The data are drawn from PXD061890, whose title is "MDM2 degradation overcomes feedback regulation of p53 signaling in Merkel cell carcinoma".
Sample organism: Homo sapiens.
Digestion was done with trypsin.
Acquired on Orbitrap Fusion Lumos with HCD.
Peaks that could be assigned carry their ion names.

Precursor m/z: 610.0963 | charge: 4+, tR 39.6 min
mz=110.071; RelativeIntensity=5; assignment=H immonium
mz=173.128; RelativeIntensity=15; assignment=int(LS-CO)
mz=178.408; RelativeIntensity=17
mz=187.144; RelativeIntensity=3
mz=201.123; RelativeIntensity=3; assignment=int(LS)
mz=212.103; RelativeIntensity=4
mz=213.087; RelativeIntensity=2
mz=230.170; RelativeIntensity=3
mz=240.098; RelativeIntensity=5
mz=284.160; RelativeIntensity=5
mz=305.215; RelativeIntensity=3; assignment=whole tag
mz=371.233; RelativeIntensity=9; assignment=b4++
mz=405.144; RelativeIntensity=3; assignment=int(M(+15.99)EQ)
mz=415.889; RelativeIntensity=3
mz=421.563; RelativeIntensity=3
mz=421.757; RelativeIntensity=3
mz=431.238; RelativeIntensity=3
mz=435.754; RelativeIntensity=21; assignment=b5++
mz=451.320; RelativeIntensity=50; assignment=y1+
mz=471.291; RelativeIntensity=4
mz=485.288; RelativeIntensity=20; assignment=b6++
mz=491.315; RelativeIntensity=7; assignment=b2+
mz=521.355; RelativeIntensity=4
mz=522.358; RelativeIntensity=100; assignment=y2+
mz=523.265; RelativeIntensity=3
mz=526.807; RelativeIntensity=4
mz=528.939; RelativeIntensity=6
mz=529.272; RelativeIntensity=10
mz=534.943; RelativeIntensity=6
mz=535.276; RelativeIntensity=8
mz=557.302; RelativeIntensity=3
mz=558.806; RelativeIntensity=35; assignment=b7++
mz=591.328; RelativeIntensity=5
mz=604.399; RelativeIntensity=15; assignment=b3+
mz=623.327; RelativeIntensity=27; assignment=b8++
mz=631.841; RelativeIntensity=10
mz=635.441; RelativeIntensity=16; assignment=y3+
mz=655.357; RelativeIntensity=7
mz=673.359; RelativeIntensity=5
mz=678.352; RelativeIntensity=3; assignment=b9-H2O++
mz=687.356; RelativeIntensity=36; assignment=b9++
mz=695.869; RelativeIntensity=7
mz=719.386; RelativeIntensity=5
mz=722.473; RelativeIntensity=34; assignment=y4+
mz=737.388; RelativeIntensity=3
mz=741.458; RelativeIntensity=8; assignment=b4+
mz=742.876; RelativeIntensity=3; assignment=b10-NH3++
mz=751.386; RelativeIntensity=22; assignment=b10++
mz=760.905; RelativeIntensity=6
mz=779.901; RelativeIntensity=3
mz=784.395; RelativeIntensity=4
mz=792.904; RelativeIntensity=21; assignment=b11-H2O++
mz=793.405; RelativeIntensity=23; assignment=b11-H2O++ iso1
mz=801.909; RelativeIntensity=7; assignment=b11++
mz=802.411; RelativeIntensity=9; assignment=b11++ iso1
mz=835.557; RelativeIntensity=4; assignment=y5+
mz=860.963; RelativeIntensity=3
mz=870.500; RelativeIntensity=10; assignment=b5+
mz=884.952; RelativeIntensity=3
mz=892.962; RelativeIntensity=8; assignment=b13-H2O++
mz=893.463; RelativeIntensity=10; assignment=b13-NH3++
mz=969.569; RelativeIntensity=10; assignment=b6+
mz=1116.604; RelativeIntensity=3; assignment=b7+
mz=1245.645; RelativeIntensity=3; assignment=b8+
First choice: (+304.21)-SVLHEVM(+15.99)EQQTLSIAK(+304.21) (prob. 0.99)
Molecular formula: C94[13C]14H183N23[15N]4O33S | Calculated mass: 2436.3543 Da | Precursor error: +0.7 ppm | Share of listed intensity explained: 77% | Observed mass: 2436.356 Da